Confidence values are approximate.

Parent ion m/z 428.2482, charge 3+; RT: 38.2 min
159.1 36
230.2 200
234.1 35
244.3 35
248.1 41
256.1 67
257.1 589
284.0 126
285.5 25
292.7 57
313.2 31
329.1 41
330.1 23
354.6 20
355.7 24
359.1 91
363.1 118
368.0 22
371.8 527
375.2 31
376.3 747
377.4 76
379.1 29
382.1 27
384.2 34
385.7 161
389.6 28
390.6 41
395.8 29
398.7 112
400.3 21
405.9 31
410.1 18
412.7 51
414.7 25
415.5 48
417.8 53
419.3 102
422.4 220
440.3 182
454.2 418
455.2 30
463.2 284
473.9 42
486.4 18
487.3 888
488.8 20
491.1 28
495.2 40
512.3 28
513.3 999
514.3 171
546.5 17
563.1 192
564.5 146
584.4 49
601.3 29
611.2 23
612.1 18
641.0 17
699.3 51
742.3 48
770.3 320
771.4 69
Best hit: (+229.16)-AWPHGEK(+229.16) 60%
Precursor neutral mass: 1281.723 Da
Peak annotations: {"159.1": "imm W", "359.1": "y1-NH3", "376.3": "y1", "377.4": "y1 13C", "398.7": "y5^2", "422.4": "p-H2O^3", "454.2": "b6^2", "487.3": "b2", "584.4": "b3", "699.3": "y4"}

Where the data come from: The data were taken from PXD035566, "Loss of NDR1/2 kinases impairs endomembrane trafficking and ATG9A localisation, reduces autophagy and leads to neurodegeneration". The sample was taken from Mus musculus. The sample: strain: C57BL/6J background; material: hippocampus; time: postnatal day 20; extract: total proteome (phospho-enrichment flow-through), high-pH reversed-phase fraction; tmt mix: 5 control and 5 Ndr1/2 double knockout hippocampi; fraction: high-pH fraction 4. The proteins were cleaved with trypsin. The instrument was Orbitrap Eclipse, and the fragmentation method was CID. Fragment m/z values are accurate only to about 0.5.